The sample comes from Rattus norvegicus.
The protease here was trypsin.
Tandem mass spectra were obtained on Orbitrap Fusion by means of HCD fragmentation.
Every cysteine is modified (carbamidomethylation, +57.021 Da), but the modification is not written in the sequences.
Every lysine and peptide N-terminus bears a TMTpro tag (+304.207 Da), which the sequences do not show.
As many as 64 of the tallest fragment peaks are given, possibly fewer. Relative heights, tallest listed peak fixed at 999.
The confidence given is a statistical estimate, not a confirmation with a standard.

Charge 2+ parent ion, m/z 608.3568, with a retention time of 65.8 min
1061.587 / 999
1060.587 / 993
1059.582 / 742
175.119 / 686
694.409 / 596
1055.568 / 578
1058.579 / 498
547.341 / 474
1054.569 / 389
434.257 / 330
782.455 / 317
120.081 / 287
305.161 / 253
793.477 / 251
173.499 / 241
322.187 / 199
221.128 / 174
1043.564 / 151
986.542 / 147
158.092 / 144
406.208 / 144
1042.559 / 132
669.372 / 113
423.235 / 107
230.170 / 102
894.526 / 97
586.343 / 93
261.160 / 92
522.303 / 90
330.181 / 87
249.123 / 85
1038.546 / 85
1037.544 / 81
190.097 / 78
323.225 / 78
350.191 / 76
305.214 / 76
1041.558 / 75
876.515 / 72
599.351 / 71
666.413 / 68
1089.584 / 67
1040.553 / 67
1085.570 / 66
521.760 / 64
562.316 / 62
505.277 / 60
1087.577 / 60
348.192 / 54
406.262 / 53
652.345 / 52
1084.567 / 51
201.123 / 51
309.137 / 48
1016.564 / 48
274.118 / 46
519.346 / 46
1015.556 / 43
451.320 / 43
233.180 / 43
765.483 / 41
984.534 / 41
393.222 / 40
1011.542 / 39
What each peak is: 175.119 [y1 +R], 322.187 [y2 +F], 423.235 [y3 +T], 522.303 [y4 +V], 669.372 [y5 +F], 782.455 [y6 +I], 434.257 [b1 +E], 547.341 [b2 +I], 694.409 [b3 +F], 793.477 [b4 +V], 894.526 [b5 +T], 158.092 [y1-NH3], 305.161 [y2-NH3], 406.208 [y3-NH3], 505.277 [y4-NH3], 652.345 [y5-NH3], 876.515 [b5-H2O], 406.262 [a1], 519.346 [a2], 666.413 [a3], 765.483 [a4], 599.351 [precursor-H2O 2+], 330.181 [internal FVT-H2O], 348.192 [internal FVT], 120.081 [F immonium], 305.214 [cleaved tag]
Call: EIFVTFR
How sure: 0.99
Modifications: only the fixed ones
Theoretical neutral mass: 1214.6984 Da
Precursor mass error: +0.5 ppm
Share of listed intensity explained: 41%